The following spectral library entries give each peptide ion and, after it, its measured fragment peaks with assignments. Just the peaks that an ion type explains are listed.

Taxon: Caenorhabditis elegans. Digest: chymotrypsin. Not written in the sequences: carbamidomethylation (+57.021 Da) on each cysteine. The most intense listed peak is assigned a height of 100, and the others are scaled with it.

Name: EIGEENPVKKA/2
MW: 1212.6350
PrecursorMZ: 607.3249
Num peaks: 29
159.077 5 internal GE-CO
169.134 8 internal PV-CO
187.072 31 internal GE
197.129 37 internal PV
201.124 5 y2-NH3
215.139 100 a2
218.150 28 y2
225.124 12 b2-H2O
243.134 8 b2
244.093 6 internal EN
257.198 17 internal KK
282.145 4 b3-H2O
298.104 5 internal GEE-H2O
311.172 7 internal NPV
316.114 9 internal GEE
325.224 25 internal PVK
346.245 21 y3
411.188 7 b4-H2O
430.158 7 internal GEEN
453.319 9 internal PVKK
542.367 29 y5
654.273 5 b6-H2O
656.410 12 y6
767.442 5 y7-H2O
785.452 14 y7
914.494 5 y8
953.504 4 y9-H2O
971.516 79 y9
1084.603 6 y10
Certainty: confident

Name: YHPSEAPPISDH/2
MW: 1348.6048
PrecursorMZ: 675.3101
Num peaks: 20
136.076 53 immonium Y
156.076 17 y1
185.092 5 internal PS
235.119 6 internal HP
271.104 5 y2
273.135 35 a2
301.130 100 b2
308.198 7 internal PPI
358.136 9 y3
385.173 10 internal PSEA
482.226 5 internal PSEAP
510.257 31 internal PPISD
568.274 15 y5
647.316 9 y6-H2O
665.326 82 y6
736.364 8 y7
952.439 7 y9
1031.480 9 y10-H2O
1049.490 31 y10
1186.553 12 y11
Certainty: confident

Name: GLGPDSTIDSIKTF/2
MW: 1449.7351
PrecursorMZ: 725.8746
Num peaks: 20
143.118 100 a2
166.086 46 y1
171.113 51 b2
228.134 19 b3
249.124 20 y2-H2O
267.134 73 y2
268.166 86 internal LGP
270.109 87 internal GPD
282.108 14 internal PDS-H2O
298.140 29 internal IDS-H2O
300.120 29 internal PDS
316.150 18 internal IDS
395.230 92 y3
417.199 18 internal DSTI
595.346 16 y5
710.374 27 y6
823.460 21 y7
924.505 14 y8
1011.540 22 y9
1126.565 19 y10
Certainty: confident

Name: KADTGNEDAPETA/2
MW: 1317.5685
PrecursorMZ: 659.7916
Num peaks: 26
173.092 15 y2-H2O
191.103 56 y2
199.108 30 internal PE-CO
213.087 5 internal ET-H2O
217.082 4 internal DT
227.103 78 internal PE
231.098 4 internal ET
284.124 12 internal DAP
302.135 11 y3-H2O
310.140 14 internal PET-H2O
315.167 8 b3
328.151 29 internal PET
398.204 5 b4-H2O
399.188 34 b4-NH3
417.198 31 y4
570.254 6 b6-NH3
587.279 9 b6
716.322 18 b7
813.339 12 b8-H2O
831.348 49 b8
874.391 18 a9
884.375 21 b9-H2O
902.386 100 b9
1100.485 6 a11
1110.469 4 b11-H2O
1128.480 27 b11
Certainty: confident